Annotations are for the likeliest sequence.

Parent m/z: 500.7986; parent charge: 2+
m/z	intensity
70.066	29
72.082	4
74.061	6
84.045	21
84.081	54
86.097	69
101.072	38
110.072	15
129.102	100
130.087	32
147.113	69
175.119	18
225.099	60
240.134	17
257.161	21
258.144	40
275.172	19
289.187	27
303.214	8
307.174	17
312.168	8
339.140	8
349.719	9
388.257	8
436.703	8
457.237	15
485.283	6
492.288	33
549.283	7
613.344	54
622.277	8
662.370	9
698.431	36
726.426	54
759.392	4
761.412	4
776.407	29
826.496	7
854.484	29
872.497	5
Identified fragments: 147.11: y1 | 275.17: y2 | 388.26: y3 | 485.28: b4 | 613.34: b5 | 307.17: b5(2+) | 726.43: b6 | 854.48: b7 | 129.10: y1-H2O | 130.09: y1-NH3 | 257.16: y2-H2O | 258.14: y2-NH3 | 698.43: a6 | 826.50: a7 | 492.29: precursor-NH3(2+) | 457.24: int. QSQI | 84.05: immonium Q-NH3 | 84.08: immonium K-NH3 | 86.10: immonium L/I | 101.07: immonium Q
Plausible peptides:
#1 LRQSQIQK - 45%
#2 LRQSQLQK - 45%
Precursor neutral mass: 999.583 Da

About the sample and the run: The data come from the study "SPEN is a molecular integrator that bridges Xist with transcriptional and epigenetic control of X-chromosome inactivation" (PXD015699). The sample was prepared from Mus musculus. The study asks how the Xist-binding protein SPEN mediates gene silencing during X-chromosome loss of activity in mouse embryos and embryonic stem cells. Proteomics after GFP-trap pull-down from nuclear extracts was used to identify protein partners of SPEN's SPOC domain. Sample details: material: nuclear extract; extract: GFP-trap immunoprecipitate. Peptides were produced with trypsin as the protease. Precursors were fragmented using HCD; instrument: Q Exactive HF-X.